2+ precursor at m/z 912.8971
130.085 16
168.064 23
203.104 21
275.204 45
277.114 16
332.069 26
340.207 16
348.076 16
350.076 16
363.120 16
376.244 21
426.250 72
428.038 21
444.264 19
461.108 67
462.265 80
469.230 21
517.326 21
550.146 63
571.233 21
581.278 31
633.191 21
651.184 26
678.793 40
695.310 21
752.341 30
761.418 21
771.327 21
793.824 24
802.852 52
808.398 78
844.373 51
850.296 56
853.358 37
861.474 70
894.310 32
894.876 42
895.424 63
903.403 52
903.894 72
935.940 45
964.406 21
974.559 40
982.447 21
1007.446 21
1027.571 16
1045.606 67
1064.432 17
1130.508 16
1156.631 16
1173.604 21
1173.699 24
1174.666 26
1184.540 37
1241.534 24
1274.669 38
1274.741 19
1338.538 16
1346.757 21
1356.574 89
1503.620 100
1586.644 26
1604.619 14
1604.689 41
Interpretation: DGASLHNLSSSDGDFTTT
Confidence in the match: 99%
Not ruled out: none found
PTMs: none
Error: -0.7 ppm
Intensity explained: 39%
Bond coverage: 11 of 17
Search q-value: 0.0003
Measured neutral mass: 1823.780 Da
Specificity: one end was not made by the enzyme
Order not shown by the fragments: D1-H6, S11-D12
What each peak is: y2-H2O+ 203.104; y4+ 469.230; b6+ 581.278; b14++ 678.793; b7+ 695.310; b16-H2O++ 793.824; b16++ 802.852; b8+ 808.398; b17-H2O++ 844.373; b17++ 853.358; b9+ 895.424; parent-H2O++ 903.894; b10+ 982.447; b12+ 1184.540; b13+ 1241.534; b14-H2O+ 1338.538; b14+ 1356.574; b15+ 1503.620; b16-H2O+ 1586.644; b16+ 1604.689

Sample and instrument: Sample details: organism: Physcomitrella patens. Digestion enzyme: trypsin. Mass spectrometer: TripleTOF 5600.